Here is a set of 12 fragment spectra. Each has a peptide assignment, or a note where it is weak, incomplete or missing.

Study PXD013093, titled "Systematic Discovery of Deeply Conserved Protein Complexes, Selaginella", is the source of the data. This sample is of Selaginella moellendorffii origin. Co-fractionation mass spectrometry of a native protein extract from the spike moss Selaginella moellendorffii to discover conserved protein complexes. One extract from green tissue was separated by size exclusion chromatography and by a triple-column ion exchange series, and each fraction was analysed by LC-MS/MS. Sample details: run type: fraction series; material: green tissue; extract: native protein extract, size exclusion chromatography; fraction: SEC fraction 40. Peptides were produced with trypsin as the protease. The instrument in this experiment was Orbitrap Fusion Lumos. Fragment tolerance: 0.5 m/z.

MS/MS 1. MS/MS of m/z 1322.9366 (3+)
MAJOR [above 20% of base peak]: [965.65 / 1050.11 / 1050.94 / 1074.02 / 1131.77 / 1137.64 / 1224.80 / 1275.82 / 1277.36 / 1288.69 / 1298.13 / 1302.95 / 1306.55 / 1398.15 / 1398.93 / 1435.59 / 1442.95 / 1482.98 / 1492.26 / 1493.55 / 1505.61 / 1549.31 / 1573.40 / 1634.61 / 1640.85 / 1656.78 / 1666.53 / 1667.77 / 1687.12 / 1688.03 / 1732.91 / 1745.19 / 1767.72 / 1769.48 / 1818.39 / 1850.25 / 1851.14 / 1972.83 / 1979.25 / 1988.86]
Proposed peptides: no reliable match
Observed mass: 3965.788 Da

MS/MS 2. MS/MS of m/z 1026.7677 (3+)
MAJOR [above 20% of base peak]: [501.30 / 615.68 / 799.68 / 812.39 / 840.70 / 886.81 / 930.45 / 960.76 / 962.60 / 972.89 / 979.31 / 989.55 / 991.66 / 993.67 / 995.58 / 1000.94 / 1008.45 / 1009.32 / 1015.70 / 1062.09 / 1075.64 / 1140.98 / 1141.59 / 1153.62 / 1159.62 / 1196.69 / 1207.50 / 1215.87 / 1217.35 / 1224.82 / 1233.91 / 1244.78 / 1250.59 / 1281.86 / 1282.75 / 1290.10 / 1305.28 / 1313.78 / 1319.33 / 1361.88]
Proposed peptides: no peptide assigned
Observed mass: 3077.281 Da

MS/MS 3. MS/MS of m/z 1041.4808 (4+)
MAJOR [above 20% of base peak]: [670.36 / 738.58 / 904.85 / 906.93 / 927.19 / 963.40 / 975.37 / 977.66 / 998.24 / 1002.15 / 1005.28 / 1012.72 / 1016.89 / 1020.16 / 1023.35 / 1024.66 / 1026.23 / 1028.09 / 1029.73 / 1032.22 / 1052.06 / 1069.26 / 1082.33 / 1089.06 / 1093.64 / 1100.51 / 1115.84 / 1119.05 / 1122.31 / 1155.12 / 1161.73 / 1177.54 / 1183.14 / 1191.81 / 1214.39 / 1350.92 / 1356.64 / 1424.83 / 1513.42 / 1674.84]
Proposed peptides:
1) TELNNNRGFLSTEQGADTAVWLALAPANEQSSGDFFYE, 35%
Observed mass: 4161.894 Da
Annotation: 1674.84: y15

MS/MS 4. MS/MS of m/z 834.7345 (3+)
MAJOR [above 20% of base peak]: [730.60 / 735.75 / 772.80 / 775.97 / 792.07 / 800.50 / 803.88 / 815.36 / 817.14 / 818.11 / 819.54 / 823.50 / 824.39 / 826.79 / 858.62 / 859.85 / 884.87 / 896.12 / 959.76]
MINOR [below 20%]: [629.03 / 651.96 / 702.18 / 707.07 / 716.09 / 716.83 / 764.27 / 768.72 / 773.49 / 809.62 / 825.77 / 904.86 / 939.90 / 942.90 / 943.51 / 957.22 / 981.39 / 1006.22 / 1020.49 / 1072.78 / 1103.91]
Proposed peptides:
1) LGYGPEDSHFVVELTYNYGVDK, 40%
Observed mass: 2501.182 Da
Annotation: 716.09: b13²⁺, 772.80: b14²⁺, 819.54: b8, 858.62: y7, 904.86: b16²⁺, 959.76: y8, 1072.78: y9

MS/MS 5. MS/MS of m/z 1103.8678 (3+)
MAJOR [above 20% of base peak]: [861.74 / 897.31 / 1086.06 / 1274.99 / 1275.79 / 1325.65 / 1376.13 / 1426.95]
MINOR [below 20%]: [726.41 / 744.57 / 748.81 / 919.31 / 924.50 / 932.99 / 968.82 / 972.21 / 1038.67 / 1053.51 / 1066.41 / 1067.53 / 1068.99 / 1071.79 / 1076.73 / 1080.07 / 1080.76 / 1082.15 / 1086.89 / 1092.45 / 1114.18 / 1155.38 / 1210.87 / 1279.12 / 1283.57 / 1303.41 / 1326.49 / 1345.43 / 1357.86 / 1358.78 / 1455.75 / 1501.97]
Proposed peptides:
1) EEEATTTPAASSEAAAAPEPTSEEVKAPEAIPK, 90%
Theoretical neutral mass: 3308.5784 Da | Observed mass: 3308.582 Da | Order taken from the database: E1-T5, P8-A10, S11-A16, P18-E19, P20-K33
Annotation: 748.81: y14²⁺, 861.74: y16²⁺, 897.31: y17²⁺, 1155.38: y23²⁺, 1274.99: y26²⁺, 1325.65: y27²⁺, 1376.13: y28²⁺

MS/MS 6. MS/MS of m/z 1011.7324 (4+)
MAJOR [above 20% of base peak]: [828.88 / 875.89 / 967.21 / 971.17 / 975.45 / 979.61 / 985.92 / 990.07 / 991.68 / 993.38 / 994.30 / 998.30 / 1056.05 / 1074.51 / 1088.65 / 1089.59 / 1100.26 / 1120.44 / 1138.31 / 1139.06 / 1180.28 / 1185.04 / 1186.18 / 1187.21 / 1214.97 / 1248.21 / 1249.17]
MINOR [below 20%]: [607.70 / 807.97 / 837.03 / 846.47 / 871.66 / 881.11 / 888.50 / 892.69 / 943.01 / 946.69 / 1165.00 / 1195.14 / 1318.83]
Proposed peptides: unassigned
Observed mass: 4042.900 Da

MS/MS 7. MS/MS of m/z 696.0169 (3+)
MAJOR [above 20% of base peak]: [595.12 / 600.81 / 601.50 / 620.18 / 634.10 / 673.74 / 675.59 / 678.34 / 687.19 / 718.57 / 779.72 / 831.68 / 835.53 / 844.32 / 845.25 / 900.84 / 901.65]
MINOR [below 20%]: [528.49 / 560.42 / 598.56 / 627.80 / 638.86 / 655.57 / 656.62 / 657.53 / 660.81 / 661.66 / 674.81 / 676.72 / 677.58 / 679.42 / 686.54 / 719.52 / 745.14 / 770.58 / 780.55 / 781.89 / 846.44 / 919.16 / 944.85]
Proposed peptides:
1) GEVIEM[+15.9949]TAPVLVHPYEER selected as M+1, 35%
Observed mass: 2085.029 Da (M+1 peak)
Annotation: 600.81: y15³⁺, 620.18: y10²⁺, 634.10: y16³⁺, 655.57: y11²⁺, 745.14: b14²⁺, 779.72: y13²⁺, 844.32: y14²⁺, 900.84: y15²⁺

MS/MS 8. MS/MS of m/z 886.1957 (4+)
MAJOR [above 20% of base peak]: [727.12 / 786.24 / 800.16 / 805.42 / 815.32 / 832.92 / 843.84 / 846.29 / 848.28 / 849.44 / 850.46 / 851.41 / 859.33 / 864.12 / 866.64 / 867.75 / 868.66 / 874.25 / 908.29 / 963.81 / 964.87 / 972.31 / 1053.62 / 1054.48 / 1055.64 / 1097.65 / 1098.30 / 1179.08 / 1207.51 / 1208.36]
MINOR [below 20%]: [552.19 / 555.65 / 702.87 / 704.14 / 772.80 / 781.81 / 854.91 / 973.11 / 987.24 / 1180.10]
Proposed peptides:
1) VRDALTTEQLGYSYQDTGDAWASARPTIVAGAR selected as M+2, 80%
2) VRDALTTEQLGYSYQ[+0.9840]DTGDAWASARPTIVAGAR selected as M+1, 10%
Observed mass: 3540.754 Da (M+2 peak)
Annotation under the best match: 702.87: y20³⁺, 786.24: y22³⁺, 800.16: y16²⁺, 805.42: y23³⁺, 850.46: y17²⁺, 908.29: y18²⁺, 972.31: y19²⁺, 1053.62: y20²⁺, 1207.51: y23²⁺

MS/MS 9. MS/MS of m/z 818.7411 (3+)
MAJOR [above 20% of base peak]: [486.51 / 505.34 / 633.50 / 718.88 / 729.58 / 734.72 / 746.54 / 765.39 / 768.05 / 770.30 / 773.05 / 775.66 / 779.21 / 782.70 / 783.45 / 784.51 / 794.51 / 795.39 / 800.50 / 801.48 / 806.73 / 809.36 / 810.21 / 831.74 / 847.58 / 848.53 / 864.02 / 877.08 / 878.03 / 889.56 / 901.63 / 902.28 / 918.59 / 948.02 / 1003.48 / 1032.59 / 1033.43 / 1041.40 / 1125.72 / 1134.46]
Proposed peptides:
1) NAWSVAAITSAIM[+15.9949]TTATIQDNEK selected as M+2, 90%
Theoretical neutral mass: 2451.1952 Da | Observed mass: 2453.201 Da (M+2 peak) | Order taken from the database: N1-A2, S4-V5, I8-T9, S10-T15, D20-K23
Annotation: 505.34: y4, 633.50: y5, 729.58: y6-NH3, 746.54: y6, 768.05: b15²⁺, 770.30: y14²⁺, 847.58: y7, 848.53: y7+i, 877.08: y16²⁺, 918.59: y8, 948.02: y18²⁺, 1041.40: y20²⁺, 1134.46: y21²⁺

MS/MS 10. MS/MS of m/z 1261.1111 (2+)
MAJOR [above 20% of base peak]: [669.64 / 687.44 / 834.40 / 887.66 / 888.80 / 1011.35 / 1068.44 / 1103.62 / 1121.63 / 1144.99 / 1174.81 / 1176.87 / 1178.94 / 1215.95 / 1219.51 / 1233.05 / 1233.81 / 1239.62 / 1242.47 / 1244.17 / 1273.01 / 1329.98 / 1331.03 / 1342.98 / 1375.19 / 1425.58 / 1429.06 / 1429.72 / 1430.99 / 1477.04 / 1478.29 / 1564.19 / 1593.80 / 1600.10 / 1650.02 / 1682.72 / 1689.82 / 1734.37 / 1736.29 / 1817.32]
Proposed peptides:
1) GGSWNN[+0.9840]GNGLSFGGAGTVSLGASPSIR, 40%
2) GGSWNNGN[+0.9840]GLSFGGAGTVSLGASPSIR, 35%
3) GGSWN[+0.9840]NGNGLSFGGAGTVSLGASPSIR, 5%
Observed mass: 2520.208 Da
Annotation under the best match: 669.64: y7-H2O, 687.44: y7, 887.66: y9, 888.80: y9+i, 1144.99: y12, 1174.81: b12-H2O, 1215.95: y13, 1233.05: y26²⁺, 1273.01: y14, 1329.98: y15, 1477.04: y16, 1564.19: y17, 1734.37: y19

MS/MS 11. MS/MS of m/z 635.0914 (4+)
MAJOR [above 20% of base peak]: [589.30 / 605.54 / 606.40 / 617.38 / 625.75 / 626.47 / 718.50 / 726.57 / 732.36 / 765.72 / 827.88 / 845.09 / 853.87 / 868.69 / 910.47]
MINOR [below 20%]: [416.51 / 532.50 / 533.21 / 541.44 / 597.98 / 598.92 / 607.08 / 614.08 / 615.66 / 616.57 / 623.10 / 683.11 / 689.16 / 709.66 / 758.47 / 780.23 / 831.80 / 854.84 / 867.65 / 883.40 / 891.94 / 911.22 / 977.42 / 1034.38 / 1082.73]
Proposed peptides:
1) DKVEIAVQGHVLGETELIGHYTK selected as M+1, 70%
Observed mass: 2536.336 Da (M+1 peak)
Annotation: 416.51: y7²⁺, 605.54: y5, 615.66: y11-H2O²⁺, 718.50: y6, 732.36: y20³⁺, 780.23: b15-H2O²⁺, 827.88: y15²⁺, 831.80: y7, 853.87: b16²⁺, 891.94: y16²⁺, 910.47: b17²⁺

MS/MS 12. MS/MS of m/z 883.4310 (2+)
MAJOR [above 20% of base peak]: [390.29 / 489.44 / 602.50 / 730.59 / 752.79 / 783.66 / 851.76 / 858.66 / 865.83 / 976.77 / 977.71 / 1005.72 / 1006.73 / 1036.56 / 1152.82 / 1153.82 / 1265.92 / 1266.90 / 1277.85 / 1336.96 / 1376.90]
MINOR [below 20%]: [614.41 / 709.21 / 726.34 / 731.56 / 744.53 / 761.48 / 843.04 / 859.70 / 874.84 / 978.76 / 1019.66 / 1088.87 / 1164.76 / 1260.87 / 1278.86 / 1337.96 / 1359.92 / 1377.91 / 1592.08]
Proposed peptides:
1) AENN[+0.9840]ALM[+15.9949]FQQIVSGAR, 65%
2) AEN[+0.9840]NALM[+15.9949]FQQIVSGAR, 30%
Observed mass: 1764.847 Da
Annotation under the best match: 390.29: y4, 489.44: y5, 602.50: y6, 614.41: b6, 730.59: y7, 731.56: y7+i, 744.53: b7-NH3, 761.48: b7, 783.66: y14²⁺, 858.66: y8, 859.70: y8+i, 874.84: prec-H2O²⁺, 1005.72: y9, 1006.73: y9+i, 1019.66: b9-NH3, 1036.56: b9, 1152.82: y10, 1153.82: y10+i, 1164.76: b10, 1265.92: y11, 1266.90: y11+i, 1277.85: b11, 1278.86: b11+i, 1336.96: y12, 1337.96: y12+i, 1376.90: b12, 1377.91: b12+i